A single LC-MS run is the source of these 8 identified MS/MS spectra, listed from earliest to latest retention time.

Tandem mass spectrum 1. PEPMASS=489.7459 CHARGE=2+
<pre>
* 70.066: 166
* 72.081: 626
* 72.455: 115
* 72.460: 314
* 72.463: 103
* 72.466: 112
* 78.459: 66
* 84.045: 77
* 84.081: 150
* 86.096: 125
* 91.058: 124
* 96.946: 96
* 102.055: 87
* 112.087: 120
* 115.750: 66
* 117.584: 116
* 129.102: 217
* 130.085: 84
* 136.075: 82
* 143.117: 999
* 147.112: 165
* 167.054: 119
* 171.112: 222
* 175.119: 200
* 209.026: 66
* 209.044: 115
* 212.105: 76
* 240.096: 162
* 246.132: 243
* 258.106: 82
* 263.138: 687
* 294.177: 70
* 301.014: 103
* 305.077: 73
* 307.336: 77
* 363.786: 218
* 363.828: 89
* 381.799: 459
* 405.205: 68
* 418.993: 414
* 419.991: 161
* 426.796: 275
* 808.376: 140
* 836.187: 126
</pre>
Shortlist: {"AVEQEQFK": "high"}
Chemical formula: C43H67N11O15; Calculated monoisotopic mass: 977.4818 Da; Cleavages seen: 3 of 7
Fragment assignments: {"y1": 147.112, "y2": 294.177, "y6": 808.376, "b2": 171.112, "y1-H2O": 129.102, "y1-NH3": 130.085, "y3-NH3": 405.205, "a2": 143.117, "Imm-V": 72.081, "Imm-E-H2O": 84.045, "Imm-K-NH3": 84.081, "Imm-E": 102.055}

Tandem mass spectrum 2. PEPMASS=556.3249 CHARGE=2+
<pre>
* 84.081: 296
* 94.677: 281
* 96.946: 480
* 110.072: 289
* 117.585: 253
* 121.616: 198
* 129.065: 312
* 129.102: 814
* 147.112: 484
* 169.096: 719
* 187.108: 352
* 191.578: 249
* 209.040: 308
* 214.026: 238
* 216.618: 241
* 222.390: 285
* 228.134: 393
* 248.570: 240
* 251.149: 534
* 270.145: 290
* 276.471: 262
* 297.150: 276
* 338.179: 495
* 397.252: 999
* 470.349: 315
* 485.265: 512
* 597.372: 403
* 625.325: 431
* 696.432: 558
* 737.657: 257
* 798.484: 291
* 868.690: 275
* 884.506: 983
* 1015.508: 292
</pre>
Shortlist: {"AGVSTVTVHLK": "very high"}
Chemical formula: C49H86N14O15; Calculated monoisotopic mass: 1110.6397 Da; Cleavages seen: 6 of 10
Fragment assignments: {"y1": 147.112, "y3": 397.252, "y5": 597.372, "y6": 696.432, "y8": 884.506, "b2": 129.065, "b3": 228.134, "y1-H2O": 129.102, "b4-H2O": 297.150, "TVH internal": 338.179, "Imm-K-NH3": 84.081, "Imm-H": 110.072}

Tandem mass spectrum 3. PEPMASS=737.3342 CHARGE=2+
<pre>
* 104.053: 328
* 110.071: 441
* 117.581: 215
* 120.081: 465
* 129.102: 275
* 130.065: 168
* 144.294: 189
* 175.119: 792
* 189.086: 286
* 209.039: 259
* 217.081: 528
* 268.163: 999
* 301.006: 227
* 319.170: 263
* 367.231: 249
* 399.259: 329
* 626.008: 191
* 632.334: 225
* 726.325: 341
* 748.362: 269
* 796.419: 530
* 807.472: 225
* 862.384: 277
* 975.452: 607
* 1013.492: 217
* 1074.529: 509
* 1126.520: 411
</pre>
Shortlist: {"TDMGGSEPTYFLR": "high"}
Chemical formula: C64H96N16O22S; Calculated monoisotopic mass: 1472.6606 Da; Cleavages seen: 3 of 12
Fragment assignments: {"y1": 175.119, "y6": 796.419, "b2": 217.081, "a2": 189.086, "Imm-M": 104.053, "Imm-F": 120.081}

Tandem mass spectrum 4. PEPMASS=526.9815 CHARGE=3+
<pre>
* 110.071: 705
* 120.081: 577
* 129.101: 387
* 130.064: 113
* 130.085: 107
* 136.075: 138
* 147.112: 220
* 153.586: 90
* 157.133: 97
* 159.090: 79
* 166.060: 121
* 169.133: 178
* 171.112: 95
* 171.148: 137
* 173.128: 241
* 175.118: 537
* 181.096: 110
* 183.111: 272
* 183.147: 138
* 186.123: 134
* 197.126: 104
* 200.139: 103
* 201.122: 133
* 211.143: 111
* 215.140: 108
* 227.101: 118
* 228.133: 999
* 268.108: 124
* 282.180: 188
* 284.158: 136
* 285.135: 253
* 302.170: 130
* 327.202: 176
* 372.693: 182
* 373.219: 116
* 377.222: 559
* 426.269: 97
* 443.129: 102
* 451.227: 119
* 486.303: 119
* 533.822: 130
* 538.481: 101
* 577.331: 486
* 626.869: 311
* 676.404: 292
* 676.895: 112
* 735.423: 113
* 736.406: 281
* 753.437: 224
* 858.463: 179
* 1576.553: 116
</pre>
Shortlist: {"LNVVSLTVPPLRDR": "high"}
Chemical formula: C70H123N21O20; Calculated monoisotopic mass: 1577.9253 Da; Cleavages seen: 6 of 13
Fragment assignments: {"y1": 175.118, "y6": 753.437, "y6++": 377.222, "y9++": 533.822, "y10++": 577.331, "y11++": 626.869, "y12++": 676.404, "b2": 228.133, "b3": 327.202, "b4": 426.269, "y6-H2O": 735.423, "y6-NH3": 736.406, "a2": 200.139, "SLT-H2O internal": 284.158, "SLT internal": 302.170}

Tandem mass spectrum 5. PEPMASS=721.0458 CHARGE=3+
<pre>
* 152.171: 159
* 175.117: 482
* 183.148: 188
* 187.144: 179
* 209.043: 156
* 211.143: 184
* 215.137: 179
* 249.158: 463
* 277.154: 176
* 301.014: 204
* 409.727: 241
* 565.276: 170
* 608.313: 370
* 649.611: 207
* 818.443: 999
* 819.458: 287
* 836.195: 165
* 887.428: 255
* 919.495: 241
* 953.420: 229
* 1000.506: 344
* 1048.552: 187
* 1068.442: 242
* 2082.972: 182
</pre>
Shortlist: {"GLM[Oxidation]AKPSGEIIETPITANFR": "high"}
Chemical formula: C95H157N25O30S; Calculated monoisotopic mass: 2160.1249 Da; Cleavages seen: 7 of 19
Fragment assignments: {"y1": 175.117, "y5": 608.313, "y7": 818.443, "y7++": 409.727, "y8": 919.495, "y9": 1048.552, "b9": 887.428, "b10": 1000.506, "PI-CO internal": 183.148, "IT-CO internal": 187.144, "PI internal": 211.143, "IT internal": 215.137}

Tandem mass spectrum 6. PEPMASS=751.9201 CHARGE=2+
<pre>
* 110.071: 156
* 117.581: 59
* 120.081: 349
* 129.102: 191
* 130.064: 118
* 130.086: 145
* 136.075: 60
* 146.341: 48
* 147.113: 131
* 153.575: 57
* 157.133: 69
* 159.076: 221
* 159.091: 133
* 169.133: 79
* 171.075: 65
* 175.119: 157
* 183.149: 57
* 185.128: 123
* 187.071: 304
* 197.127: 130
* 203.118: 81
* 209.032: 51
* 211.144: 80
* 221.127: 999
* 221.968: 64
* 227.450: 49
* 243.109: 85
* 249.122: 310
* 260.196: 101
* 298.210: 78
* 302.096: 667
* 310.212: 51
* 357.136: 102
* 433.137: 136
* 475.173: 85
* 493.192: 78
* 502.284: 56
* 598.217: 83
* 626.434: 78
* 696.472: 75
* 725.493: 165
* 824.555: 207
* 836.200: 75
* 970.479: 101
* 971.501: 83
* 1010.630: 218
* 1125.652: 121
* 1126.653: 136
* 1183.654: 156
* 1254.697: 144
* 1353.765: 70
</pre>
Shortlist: {"TFEDWVVRPLLK": "very high"}
Chemical formula: C72H111N17O18; Calculated monoisotopic mass: 1501.8293 Da; Cleavages seen: 7 of 11
Fragment assignments: {"y1": 147.113, "y2": 260.196, "y5": 626.434, "y6": 725.493, "y7": 824.555, "y10": 1254.697, "b2": 249.122, "b4": 493.192, "y1-H2O": 129.102, "y1-NH3": 130.086, "b4-H2O": 475.173, "a2": 221.127, "Imm-F": 120.081, "Imm-W": 159.091}

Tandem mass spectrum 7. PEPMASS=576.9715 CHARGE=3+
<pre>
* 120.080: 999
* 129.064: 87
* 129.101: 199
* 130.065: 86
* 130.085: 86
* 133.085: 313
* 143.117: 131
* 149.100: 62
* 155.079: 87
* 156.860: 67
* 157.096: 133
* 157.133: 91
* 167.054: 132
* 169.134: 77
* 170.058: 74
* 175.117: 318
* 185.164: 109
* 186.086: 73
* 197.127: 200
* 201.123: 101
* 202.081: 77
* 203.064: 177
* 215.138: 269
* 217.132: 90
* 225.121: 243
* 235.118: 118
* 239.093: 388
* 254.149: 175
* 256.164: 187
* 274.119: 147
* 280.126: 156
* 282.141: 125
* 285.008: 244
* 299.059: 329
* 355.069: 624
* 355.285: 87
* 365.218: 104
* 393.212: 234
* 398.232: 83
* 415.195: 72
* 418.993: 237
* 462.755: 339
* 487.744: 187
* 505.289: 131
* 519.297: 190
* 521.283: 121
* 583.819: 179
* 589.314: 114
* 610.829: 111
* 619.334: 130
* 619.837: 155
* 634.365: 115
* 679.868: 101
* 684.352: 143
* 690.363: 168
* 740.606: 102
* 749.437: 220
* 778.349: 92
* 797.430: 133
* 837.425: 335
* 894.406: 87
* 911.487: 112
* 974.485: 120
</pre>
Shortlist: {"ELGAASLLHFTSVMPR": "high"}
Chemical formula: C77H125N21O22S; Calculated monoisotopic mass: 1727.9029 Da; Cleavages seen: 6 of 15
Fragment assignments: {"y1": 175.117, "y5": 589.314, "y6": 690.363, "y7": 837.425, "y8": 974.485, "y8++": 487.744, "y12++": 679.868, "b2-H2O": 225.121, "b3-H2O": 282.141, "a2": 215.138, "Imm-F": 120.080}

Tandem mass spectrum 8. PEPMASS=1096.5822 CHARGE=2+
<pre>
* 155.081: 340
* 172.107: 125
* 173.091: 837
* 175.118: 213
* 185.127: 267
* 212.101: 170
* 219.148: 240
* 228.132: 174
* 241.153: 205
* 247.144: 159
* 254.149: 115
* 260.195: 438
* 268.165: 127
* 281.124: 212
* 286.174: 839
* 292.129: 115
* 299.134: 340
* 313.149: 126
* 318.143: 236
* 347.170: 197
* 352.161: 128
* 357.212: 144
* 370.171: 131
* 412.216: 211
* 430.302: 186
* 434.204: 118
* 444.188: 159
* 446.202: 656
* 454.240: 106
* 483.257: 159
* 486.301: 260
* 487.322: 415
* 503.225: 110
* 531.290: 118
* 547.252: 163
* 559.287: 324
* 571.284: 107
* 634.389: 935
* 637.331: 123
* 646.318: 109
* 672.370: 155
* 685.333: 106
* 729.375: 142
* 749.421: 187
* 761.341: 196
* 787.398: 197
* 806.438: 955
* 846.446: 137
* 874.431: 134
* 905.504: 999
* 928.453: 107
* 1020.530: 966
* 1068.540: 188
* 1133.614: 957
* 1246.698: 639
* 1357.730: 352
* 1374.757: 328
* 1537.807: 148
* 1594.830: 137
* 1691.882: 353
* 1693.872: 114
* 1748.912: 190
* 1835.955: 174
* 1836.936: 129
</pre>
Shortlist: {"TALASGPGYQIIDVGDFGGILK": "very high"}
Chemical formula: C100H158N24O31; Calculated monoisotopic mass: 2191.1525 Da; Cleavages seen: 18 of 21
Fragment assignments: {"y2": 260.195, "y4": 430.302, "y5": 487.322, "y6": 634.389, "y7": 749.421, "y8": 806.438, "y9": 905.504, "y10": 1020.530, "y11": 1133.614, "y12": 1246.698, "y13": 1374.757, "y14": 1537.807, "y15": 1594.830, "y16": 1691.882, "y16++": 846.446, "y17": 1748.912, "y18": 1835.955, "b2": 173.091, "b3": 286.174, "b4": 357.212, "y13-NH3": 1357.730, "b2-H2O": 155.081, "b3-H2O": 268.165, "b6-H2O": 483.257, "b8-H2O": 637.331, "b10-H2O": 928.453, "AL internal": 185.127, "GPG internal": 212.101, "GGI internal": 228.132, "YQ internal": 292.129, "SGPG internal": 299.134, "ASGP internal": 313.149, "PGY internal": 318.143, "PGYQ internal": 446.202, "PGYQI internal": 559.287, "PGYQII internal": 672.370}

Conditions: organism=Nitrospira moscoviensis. Sample conditions: run type: fraction series; strain: M-1; genome: NZ_CP011801.1; material: cells; medium: NOB mineral salts medium with nitrite; setting: membrane bioreactor, steady state; extract: soluble protein fraction, high pH reversed-phase fractionated; fraction: high pH fraction 8. Protease for the digest: trypsin. Mass spectrometer used: Q Exactive.